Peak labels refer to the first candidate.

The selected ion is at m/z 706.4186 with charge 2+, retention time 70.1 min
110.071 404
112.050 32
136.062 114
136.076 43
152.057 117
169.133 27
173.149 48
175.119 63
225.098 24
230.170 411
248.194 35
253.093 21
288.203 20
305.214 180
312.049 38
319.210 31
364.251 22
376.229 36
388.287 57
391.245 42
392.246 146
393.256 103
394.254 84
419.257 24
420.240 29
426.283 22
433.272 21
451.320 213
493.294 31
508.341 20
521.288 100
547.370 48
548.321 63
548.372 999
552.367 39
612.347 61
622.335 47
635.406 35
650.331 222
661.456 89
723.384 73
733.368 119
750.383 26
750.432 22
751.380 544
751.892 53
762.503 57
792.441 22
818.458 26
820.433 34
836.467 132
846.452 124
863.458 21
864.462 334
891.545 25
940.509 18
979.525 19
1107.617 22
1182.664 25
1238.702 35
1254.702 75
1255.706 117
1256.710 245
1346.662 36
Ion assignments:
451.320,y1 +K[+304.2071]
548.372,y2 +P
661.456,y3 +L
762.503,y4 +T
891.545,y5 +E
392.246,b1 +[+304.2071]-S
521.288,b2 +E
650.331,b3 +E
751.380,b4 +T
864.462,b5 +L
733.368,b4-H2O
846.452,b5-H2O
364.251,a1
493.294,a2
622.335,a3
723.384,a4
836.467,a5
305.214,cleaved tag
Best match: [+304.2071]-SEETLPK[+304.2071]
Certainty: 99%
Also possible: nothing close
Elemental formula: C50[13C]14H108N10[15N]4O20 | Matched intensity: 54% | Bond coverage: 6 of 6 | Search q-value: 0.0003 | Source protein: Histone-lysine N-methyltransferase EHMT2 (EHMT2, Q96KQ7) | Position in protein: 47-53 | Neutral mass: 1410.823 Da | Stretches of unproven order: none

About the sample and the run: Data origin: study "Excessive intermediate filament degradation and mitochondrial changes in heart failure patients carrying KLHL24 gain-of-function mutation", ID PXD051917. The sample originates from Homo sapiens. Proteins were subjected to digestion with trypsin. Tandem mass spectra were obtained on Orbitrap Exploris 480 by means of HCD fragmentation.